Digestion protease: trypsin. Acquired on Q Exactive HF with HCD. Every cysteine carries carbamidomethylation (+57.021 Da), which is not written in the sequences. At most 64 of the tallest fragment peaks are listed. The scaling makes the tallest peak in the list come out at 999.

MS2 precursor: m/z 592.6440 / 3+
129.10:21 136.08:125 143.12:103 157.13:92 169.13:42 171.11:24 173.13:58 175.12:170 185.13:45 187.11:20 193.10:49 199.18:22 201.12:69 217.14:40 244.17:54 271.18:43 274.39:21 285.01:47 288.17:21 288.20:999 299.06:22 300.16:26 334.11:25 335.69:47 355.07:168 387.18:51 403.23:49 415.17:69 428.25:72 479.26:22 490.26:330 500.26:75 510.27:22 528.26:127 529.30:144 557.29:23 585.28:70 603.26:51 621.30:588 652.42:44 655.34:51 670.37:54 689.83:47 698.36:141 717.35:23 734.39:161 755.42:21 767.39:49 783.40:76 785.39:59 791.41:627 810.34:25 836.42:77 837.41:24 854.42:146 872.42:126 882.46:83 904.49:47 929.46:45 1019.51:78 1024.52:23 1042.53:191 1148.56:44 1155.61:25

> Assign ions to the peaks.
y(1) +R (175.12), y(2) +I (288.20), y(3) +D (403.23), y(4) +S (490.26), y(5) +M (621.30), y(6) +L (734.39), y(7) +G (791.41), y(8) +L (904.49), b(4) (415.17), b(5) +I (528.26), b(6) +G (585.28), b(7) +I (698.36), b(8) +S (785.39), b(9) +S (872.42), b(11) +LG (1042.53), y(2)-NH3 (271.18), b(8)-H2O (767.39), b(9)-H2O (854.42), b(11)-H2O (1024.52), a(2) (193.10), a(4) (387.18), a(5) (500.26), a(6) (557.29), a(7) (670.37), internal-IG-CO (143.12), internal-IG (171.11), internal-IS-CO (173.13), internal-IS (201.12), internal-MSD (334.11), immonium Y (136.08)

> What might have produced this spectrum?
GYGHIGISSLGLMSDIR
Posterior probability: 0.99

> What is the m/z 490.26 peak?
The peak at m/z 490.26 belongs to y(4), i.e. the last 4 residues (SDIR), charge 1+.